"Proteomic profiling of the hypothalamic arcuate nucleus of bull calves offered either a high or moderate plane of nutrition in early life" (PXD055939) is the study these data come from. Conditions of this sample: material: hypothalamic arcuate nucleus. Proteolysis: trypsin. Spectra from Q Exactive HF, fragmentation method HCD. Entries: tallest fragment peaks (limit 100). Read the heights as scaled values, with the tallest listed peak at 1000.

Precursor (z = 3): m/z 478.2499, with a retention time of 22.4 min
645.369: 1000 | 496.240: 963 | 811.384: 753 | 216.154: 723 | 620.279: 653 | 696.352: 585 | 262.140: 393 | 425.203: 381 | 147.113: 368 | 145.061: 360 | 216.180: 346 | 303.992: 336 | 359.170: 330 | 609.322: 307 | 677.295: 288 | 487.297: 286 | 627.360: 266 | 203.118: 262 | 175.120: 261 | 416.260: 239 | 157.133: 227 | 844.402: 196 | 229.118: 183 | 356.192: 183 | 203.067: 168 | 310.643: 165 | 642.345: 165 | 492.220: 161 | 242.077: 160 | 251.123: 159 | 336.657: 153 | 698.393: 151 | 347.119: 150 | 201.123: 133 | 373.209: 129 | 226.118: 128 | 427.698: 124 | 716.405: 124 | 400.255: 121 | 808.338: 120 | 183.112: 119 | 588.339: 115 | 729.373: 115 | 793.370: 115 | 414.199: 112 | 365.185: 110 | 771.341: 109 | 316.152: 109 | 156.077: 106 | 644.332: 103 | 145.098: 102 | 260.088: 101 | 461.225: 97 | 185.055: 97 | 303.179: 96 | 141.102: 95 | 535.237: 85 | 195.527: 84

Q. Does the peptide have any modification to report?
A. No modification to report.

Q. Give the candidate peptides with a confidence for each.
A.
- AGPHEQPAGTALQR, probability 99%

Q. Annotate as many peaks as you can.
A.
175.120: y1
226.118: b3
303.179: y2
310.643: b6^2+
359.170: b7^2+
414.199: b9-H2O^2+
416.260: y3
487.297: y4
492.220: b5
588.339: y5
620.279: b6
627.360: y6-H2O
644.332: y12-NH3^2+
645.369: y6
698.393: y7-H2O
716.405: y7
771.341: b8-NH3
Probably mixed in: GSDSIAYDK [z=2] - b2 145.061, y1 147.113, b3 260.088, y2 262.140, b4 347.119, y3 425.203, y4 496.240, y5 609.322, y6 696.352, y7 811.384